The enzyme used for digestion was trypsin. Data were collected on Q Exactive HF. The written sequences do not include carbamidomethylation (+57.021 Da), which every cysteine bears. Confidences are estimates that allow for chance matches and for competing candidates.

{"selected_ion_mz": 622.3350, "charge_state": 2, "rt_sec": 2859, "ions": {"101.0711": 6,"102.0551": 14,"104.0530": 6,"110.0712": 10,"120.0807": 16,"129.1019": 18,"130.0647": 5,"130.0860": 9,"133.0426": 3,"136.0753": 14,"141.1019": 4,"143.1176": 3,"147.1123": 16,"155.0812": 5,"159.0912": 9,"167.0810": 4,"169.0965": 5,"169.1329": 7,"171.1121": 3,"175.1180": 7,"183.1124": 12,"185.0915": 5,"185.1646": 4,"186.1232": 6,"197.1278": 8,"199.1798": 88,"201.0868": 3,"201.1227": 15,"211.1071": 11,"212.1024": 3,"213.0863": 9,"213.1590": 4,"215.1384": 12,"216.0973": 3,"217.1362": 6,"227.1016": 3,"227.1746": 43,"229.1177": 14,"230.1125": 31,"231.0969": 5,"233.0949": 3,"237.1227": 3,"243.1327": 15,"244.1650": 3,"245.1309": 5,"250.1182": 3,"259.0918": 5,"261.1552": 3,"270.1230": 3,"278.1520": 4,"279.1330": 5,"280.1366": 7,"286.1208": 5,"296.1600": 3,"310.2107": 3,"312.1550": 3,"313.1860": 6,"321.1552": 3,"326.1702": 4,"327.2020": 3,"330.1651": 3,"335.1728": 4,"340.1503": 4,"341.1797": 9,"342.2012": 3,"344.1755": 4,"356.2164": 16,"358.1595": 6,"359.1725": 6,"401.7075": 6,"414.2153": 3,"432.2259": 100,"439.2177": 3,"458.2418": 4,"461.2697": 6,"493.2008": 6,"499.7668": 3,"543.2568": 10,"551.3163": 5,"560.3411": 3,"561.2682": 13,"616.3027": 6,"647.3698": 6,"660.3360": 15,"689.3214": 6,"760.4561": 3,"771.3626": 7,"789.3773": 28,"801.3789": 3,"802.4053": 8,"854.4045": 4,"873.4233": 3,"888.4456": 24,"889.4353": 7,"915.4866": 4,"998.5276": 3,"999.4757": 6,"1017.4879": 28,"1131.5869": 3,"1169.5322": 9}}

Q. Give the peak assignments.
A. 147.1123: y1+ +K; 278.1520: y2+ +M; 335.1728: y3+ +G; 432.2259: y4+ +P; 561.2682: y5+ +E; 660.3360: y6+ +V; 789.3773: y7+ +E; 888.4456: y8+ +V; 1017.4879: y9+ +E; 227.1746: b2+ +LL; 356.2164: b3+ +E; 129.1019: y1-H2O+; 130.0860: y1-NH3+; 414.2153: y4-H2O+; 543.2568: y5-H2O+; 771.3626: y7-H2O+; 999.4757: y9-H2O+; 199.1798: a2+; 155.0812: int(PG); 201.1227: int(EV-CO); 211.1071: int(EV-H2O); 215.1384: int(LE-CO); 227.1016: int(EP); 229.1177: int(EV); 243.1327: int(LE); 286.1208: int(PGM); 326.1702: int(VEP); 340.1503: int(EVE-H2O); 342.2012: int(LEV); 358.1595: int(EVE); 102.0551: imm. E; 104.0530: imm. M

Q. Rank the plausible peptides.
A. LLEVEVEPGMK 99%

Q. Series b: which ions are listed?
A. b2 and b3.